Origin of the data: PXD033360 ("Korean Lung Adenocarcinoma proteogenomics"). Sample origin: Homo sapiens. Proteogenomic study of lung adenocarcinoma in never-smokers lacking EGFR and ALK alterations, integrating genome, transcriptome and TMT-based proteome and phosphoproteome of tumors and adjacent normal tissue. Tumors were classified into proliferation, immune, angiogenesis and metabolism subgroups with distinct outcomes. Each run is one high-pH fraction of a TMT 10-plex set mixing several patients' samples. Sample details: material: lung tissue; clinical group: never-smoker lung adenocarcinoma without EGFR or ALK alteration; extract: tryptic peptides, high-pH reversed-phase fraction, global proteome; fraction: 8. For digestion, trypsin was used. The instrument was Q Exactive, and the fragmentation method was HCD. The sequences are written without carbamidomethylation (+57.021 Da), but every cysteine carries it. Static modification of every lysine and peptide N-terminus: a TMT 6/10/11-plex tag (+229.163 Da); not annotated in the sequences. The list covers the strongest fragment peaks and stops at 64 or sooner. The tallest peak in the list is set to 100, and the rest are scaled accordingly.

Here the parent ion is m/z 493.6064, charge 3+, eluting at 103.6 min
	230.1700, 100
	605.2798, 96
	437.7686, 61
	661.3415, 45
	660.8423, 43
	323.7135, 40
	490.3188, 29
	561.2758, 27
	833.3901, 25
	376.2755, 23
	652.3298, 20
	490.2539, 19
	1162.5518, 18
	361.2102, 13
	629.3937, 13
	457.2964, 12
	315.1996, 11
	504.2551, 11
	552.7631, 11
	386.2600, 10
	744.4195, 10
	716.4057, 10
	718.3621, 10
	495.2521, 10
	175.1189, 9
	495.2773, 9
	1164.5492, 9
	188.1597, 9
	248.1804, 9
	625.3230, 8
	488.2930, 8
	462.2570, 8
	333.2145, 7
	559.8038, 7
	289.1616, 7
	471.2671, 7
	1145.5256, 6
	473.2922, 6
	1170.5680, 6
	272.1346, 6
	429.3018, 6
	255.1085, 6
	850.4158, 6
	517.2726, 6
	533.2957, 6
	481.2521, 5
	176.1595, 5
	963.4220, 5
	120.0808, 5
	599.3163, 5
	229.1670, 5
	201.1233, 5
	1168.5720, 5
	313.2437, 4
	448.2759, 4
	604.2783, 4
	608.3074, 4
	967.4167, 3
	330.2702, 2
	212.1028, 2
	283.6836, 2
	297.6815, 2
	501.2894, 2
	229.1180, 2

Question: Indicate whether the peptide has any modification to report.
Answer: No reportable modification.

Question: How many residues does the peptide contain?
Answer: Number of residues: 8.

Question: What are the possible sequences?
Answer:
1. MEDLDRNK | high, 99%

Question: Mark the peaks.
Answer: {"DL-CO internal": 201.1233, "DL internal": 229.1180, "cleaved tag": 230.1700, "DR internal": 272.1346, "y3-NH3++": 315.1996, "y3++": 323.7135, "a1": 333.2145, "b1": 361.2102, "y1": 376.2755, "y5++": 437.7686, "a2": 462.2570, "y2-NH3": 473.2922, "b2": 490.2539, "y2": 490.3188, "b6++": 495.2521, "y6++": 495.2773, "y7++": 559.8038, "b3": 605.2798, "y3-NH3": 629.3937, "b4": 718.3621, "y4-NH3": 744.4195, "b5": 833.3901}

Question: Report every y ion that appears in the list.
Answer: y1, y2, y3, y5, y6 and y7.

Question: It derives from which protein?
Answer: Protein S100-A6 (S100A6, P06703), residues 57 to 64.

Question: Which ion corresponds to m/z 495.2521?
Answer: The identity of the m/z 495.2521 peak is b6++: the first 6 residues (MEDLDR), charge 2+.

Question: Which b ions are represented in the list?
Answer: b1, b2, b3, b4, b5 and b6.